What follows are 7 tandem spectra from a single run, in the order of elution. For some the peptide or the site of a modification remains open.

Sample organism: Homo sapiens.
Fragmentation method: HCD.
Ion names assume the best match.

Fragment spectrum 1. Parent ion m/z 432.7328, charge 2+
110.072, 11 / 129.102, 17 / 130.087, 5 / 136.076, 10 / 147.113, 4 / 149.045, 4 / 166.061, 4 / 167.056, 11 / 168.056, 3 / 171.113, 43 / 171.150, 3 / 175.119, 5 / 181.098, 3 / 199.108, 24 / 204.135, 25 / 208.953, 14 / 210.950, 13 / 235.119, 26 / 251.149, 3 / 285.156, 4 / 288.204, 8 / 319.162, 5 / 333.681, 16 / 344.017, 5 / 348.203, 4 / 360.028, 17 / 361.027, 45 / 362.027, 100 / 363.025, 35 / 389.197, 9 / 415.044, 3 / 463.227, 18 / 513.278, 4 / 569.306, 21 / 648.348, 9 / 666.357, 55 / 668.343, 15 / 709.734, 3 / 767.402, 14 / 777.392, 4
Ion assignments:
ion	m/z
y1	147.113
y2	204.135
y3	319.162
y5	569.306
y5++	285.156
y6	666.357
y6++	333.681
y7	767.402
b2	199.108
y1-H2O	129.102
y1-NH3	130.087
y6-H2O	648.348
b2-H2O	181.098
a2	171.113
int(PHL)	348.203
immonium H	110.072
Interpretation: PTPHLDGK (0.99)
PTMs: none
Precursor mass error: +1.1 ppm
Explained intensity: 42%

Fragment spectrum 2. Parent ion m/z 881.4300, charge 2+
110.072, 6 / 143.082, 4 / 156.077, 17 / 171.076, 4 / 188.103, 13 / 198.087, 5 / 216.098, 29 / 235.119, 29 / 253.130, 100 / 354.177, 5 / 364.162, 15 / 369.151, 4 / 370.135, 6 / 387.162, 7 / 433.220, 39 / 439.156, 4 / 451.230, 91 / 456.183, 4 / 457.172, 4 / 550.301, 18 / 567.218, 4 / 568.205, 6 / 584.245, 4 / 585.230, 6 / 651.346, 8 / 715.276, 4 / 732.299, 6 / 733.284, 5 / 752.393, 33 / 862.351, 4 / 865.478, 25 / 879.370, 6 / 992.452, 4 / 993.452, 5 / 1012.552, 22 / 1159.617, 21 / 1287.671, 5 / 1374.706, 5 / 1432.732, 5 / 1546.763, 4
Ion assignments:
ion	m/z
y1	156.077
y2	253.130
y3	354.177
y4	451.230
y5	550.301
y6	651.346
y7	752.393
y8	865.478
y9	1012.552
y10	1159.617
y11	1287.671
y12	1374.706
b2	216.098
b4	387.162
y2-H2O	235.119
y4-H2O	433.220
b2-H2O	198.087
b4-H2O	369.151
b4-NH3	370.135
b5-H2O	456.183
b5-NH3	457.172
b6-H2O	584.245
b6-NH3	585.230
b7-NH3	732.299
b8-NH3	879.370
b9-NH3	992.452
a2	188.103
immonium H	110.072
b9-NH3 13C	993.452
Interpretation: NTNGSQFFITTVPTPH picked at isotope +1 (0.70); alternatively NTNGSQ[Deamidated]FFITTVPTPH (0.15)

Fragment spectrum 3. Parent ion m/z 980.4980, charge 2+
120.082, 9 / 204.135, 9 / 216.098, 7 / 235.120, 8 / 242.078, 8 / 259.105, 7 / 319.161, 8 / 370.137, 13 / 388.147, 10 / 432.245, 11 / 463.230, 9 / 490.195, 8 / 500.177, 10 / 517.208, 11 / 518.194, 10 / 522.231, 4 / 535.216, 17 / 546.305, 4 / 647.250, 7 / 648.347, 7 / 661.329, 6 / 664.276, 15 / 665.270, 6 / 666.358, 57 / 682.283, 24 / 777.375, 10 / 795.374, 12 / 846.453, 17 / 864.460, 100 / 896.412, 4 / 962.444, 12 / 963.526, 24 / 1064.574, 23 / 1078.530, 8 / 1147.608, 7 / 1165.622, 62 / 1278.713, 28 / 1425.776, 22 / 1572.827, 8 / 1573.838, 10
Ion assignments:
ion	m/z
y2	204.135
y3	319.161
y4	432.245
y6	666.358
y8	864.460
y9	963.526
y10	1064.574
y11	1165.622
y12	1278.713
y13	1425.776
b4	388.147
b5	535.216
b6	682.283
b7	795.374
b8	896.412
y6-H2O	648.347
y8-H2O	846.453
y11-H2O	1147.608
b3-H2O	242.078
b4-H2O	370.137
b5-H2O	517.208
b5-NH3	518.194
b6-H2O	664.276
b10-H2O	1078.530
int(SQ)	216.098
int(PH)	235.120
int(PHLD)	463.230
int(PTPHL)	546.305
int(PTPHLD)	661.329
immonium F	120.082
Interpretation: N[Deamidated]GSQFFITTVPTPHLDGK (0.95)
PTMs: deamidation on N1
Precursor mass error: +3.9 ppm
Explained intensity: 87%

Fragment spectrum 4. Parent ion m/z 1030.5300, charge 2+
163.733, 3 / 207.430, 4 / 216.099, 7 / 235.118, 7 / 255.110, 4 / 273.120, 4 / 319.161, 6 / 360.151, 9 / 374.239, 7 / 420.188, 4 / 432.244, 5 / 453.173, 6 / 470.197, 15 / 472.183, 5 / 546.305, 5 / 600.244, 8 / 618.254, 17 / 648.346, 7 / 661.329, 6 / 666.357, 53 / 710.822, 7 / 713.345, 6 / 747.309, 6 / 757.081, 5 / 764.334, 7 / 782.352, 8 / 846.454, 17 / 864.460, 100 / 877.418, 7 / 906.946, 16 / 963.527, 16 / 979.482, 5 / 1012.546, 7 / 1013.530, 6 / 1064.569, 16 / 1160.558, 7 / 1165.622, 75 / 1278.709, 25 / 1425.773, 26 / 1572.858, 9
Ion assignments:
ion	m/z
y3	319.161
y4	432.244
y6	666.357
y8	864.460
y9	963.527
y10	1064.569
y11	1165.622
y12	1278.709
y13	1425.773
y14	1572.858
b2	216.099
b3	273.120
b4	360.151
b7	782.352
y6-H2O	648.346
y8-H2O	846.454
b3-H2O	255.110
b5-H2O	470.197
b6-NH3	618.254
b7-H2O	764.334
b8-H2O	877.418
int(PH)	235.118
int(GSQF)	420.188
int(PTPHL)	546.305
int(PTPHLD)	661.329
Interpretation: TNGSQFFITTVPTPHLDGK (0.99)
PTMs: none
Precursor mass error: +3.9 ppm
Explained intensity: 82%

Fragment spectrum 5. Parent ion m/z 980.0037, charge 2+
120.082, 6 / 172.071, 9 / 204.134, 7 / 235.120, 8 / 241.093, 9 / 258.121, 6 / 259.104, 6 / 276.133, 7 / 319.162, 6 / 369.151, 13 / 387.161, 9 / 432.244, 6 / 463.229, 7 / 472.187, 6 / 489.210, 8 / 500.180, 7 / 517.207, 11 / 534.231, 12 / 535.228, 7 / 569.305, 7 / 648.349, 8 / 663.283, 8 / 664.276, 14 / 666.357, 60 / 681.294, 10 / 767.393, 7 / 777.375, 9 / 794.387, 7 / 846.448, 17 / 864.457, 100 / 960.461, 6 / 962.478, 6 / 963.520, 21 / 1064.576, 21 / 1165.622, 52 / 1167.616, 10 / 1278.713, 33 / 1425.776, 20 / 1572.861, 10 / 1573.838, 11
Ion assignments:
ion	m/z
y2	204.134
y3	319.162
y4	432.244
y5	569.305
y6	666.357
y8	864.457
y9	963.520
y10	1064.576
y11	1165.622
y12	1278.713
y13	1425.776
b2	172.071
b3	259.104
b4	387.161
b5	534.231
b6	681.294
b7	794.387
y6-H2O	648.349
y8-H2O	846.448
b3-H2O	241.093
b4-H2O	369.151
b5-NH3	517.207
b6-H2O	663.283
b6-NH3	664.276
int(PH)	235.120
int(QF)	276.133
int(PHLD)	463.229
immonium F	120.082
Interpretation: NGSQFFITTVPTPHLDGK (0.99)
PTMs: none
Precursor mass error: +1.6 ppm
Explained intensity: 84%

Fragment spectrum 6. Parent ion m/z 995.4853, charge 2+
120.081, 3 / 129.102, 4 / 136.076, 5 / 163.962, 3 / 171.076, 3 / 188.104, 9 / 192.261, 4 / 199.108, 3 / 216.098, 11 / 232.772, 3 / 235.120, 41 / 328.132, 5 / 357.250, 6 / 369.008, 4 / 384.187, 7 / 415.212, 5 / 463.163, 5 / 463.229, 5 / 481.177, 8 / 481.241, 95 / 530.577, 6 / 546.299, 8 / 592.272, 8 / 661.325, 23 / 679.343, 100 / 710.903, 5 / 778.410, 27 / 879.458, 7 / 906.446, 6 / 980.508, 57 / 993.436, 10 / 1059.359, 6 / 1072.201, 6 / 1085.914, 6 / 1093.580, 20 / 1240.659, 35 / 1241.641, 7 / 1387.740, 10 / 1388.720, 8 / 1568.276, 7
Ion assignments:
ion	m/z
y3	384.187
y4	481.241
y6	679.343
y7	778.410
y8	879.458
y9	980.508
y10	1093.580
y11	1240.659
y12	1387.740
b2	216.098
y4-H2O	463.229
y6-H2O	661.325
b9-NH3	993.436
a2	188.104
int(PT)	199.108
int(PH)	235.120
immonium F	120.081
Interpretation: NTN[Deamidated]GSQFFITTVPTPHLD (0.95); alternatively NTNGSQ[Deamidated]FFITTVPTPHLD (0.05)
The peaks do not settle the modification site.
PTMs: deamidation on N3
Precursor mass error: +4.1 ppm
Explained intensity: 78%

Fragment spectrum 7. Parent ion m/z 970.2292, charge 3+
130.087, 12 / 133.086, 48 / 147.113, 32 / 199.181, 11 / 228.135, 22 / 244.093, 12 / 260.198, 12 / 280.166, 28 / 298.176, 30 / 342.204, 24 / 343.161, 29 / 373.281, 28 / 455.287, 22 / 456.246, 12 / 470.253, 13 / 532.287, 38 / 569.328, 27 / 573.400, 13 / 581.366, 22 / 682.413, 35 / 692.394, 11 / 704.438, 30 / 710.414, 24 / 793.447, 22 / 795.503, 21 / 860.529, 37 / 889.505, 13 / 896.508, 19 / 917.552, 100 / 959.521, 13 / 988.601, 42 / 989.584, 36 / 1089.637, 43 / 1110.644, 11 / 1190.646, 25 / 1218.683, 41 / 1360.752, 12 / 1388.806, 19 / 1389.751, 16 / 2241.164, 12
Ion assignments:
ion	m/z
y1	147.113
y2	260.198
y3	373.281
y5	573.400
y6	704.438
y8	860.529
y9	917.552
y10	988.601
y11	1089.637
y12	1218.683
b2	228.135
b3	343.161
b4	456.246
b5	569.328
b6	682.413
b7	795.503
b10	1110.644
y1-NH3	130.087
int(QD)	244.093
int(VTP-H2O)	280.166
int(VTP)	298.176
int(DLL)	342.204
int(DLLL)	455.287
int(PLSLGI)	581.366
Interpretation: VQDLLLLDVTPLSLGIETAGGVMTVLIK (0.99)
PTMs: none
Precursor mass error: +1.8 ppm
Explained intensity: 67%